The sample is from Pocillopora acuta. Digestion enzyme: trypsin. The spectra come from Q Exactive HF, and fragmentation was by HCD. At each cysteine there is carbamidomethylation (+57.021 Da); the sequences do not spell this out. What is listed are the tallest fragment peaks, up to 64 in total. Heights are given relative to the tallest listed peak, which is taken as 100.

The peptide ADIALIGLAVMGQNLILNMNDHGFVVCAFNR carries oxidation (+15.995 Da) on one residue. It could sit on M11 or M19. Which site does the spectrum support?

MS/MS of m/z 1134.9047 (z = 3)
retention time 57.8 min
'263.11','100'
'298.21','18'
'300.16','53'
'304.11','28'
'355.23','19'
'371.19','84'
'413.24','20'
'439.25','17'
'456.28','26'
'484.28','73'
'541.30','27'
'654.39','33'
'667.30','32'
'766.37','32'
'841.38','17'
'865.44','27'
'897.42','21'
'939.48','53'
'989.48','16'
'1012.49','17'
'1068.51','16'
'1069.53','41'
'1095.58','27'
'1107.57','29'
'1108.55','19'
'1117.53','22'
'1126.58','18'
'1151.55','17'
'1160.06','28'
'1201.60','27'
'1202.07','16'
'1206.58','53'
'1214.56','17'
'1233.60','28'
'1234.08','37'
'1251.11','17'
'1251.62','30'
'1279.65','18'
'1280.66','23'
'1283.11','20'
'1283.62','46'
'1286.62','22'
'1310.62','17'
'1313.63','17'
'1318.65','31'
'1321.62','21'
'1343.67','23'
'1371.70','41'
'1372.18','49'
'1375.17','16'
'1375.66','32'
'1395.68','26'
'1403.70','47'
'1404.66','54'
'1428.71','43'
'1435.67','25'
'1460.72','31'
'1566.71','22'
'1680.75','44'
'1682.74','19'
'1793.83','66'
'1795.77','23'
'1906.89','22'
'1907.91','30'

ADIALIGLAVM[Oxidation]GQNLILNMNDHGFVVCAFNR, modified at M11. Agreement with y20(2+) at 1160.06, y14 at 1680.75 and y15 at 1793.83 is found for M11 but not for M19.

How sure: secure
Matched peaks: 298.21 internal IAL | 300.16 b3 | 355.23 internal ALIG | 371.19 b4 | 413.24 internal DIAL | 456.28 a5 | 484.28 b5 | 654.39 b7 | 667.30 y5 | 766.37 y6 | 865.44 y7 | 897.42 y15(2+) | 1012.49 y8 | 1069.53 y9 | 1151.55 y20-NH3(2+) | 1160.06 y20(2+) | 1206.58 y10 | 1233.60 y21(2+) | 1251.11 y22-CH4SO(2+) | 1251.62 y22-CH4SO(2+) iso1 | 1283.11 y22(2+) | 1283.62 y22(2+) iso1 | 1318.65 y23(2+) | 1321.62 y11 | 1375.17 y24(2+) | 1403.70 y25(2+) | 1435.67 y12 | 1566.71 y13 | 1680.75 y14 | 1793.83 y15 | 1906.89 y16 | 1907.91 y16 iso1